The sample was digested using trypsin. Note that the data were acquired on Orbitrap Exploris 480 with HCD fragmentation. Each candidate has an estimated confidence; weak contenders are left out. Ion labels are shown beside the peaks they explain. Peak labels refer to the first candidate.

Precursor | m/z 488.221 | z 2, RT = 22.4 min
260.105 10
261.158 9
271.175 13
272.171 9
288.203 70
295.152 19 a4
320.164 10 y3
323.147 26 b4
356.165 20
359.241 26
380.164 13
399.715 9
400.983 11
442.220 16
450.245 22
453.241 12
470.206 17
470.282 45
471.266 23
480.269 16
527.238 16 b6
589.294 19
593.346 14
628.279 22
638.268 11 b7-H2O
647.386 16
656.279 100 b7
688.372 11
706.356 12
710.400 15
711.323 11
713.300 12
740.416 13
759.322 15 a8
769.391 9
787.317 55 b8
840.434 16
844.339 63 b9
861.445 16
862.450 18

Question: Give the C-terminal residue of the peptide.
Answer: L/I, that is, leucine or isoleucine.

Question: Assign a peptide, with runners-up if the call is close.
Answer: AGGHFGEMGL
P(correct): 99%

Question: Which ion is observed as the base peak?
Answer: The peak at m/z 656.279 is the ion b7, which here means the first 7 residues (AGGHFGE), charge 1+.